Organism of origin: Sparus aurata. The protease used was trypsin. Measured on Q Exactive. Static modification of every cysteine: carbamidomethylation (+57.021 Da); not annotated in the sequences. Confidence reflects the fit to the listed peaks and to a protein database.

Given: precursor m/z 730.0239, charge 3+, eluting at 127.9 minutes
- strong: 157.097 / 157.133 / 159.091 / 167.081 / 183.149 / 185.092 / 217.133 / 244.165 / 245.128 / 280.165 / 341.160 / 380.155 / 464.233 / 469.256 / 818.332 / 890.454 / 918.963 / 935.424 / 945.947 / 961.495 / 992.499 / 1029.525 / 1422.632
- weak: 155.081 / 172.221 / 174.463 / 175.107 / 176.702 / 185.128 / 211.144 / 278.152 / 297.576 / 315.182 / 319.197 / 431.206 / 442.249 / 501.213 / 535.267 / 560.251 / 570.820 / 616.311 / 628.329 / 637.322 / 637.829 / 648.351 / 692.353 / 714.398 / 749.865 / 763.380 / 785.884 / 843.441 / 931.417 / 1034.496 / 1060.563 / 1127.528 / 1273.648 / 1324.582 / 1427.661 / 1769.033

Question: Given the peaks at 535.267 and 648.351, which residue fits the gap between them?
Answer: They sit 113.084 apart, and that matches leucine or isoleucine (L/I) (residue mass 113.084).

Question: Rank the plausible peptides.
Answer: PSLPGWKVECVGDDIAWMK (0.99)

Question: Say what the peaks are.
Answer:
y2 +MK: 278.15
y3 +W: 464.23
y4 +A: 535.27
y5 +I: 648.35
y6 +D: 763.38
y8 +GD: 935.42
y9 +V: 1034.50
y12 +VEC: 1422.63
y16(2+): 945.95
b2 +PS: 185.09
b2-H2O: 167.08
b3-H2O: 280.17
a2: 157.10
internal PGW: 341.16
internal PGWK: 469.26
immonium W: 159.09

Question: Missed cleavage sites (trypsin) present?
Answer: 1 found, after K7.

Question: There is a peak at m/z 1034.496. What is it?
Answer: At m/z 1034.496: y9, corresponding to the last 9 residues (VGDDIAWMK), charge 1+.

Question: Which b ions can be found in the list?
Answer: b2.

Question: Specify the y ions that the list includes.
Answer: y2, y3, y4, y5, y6, y8, y9, y12 and y16.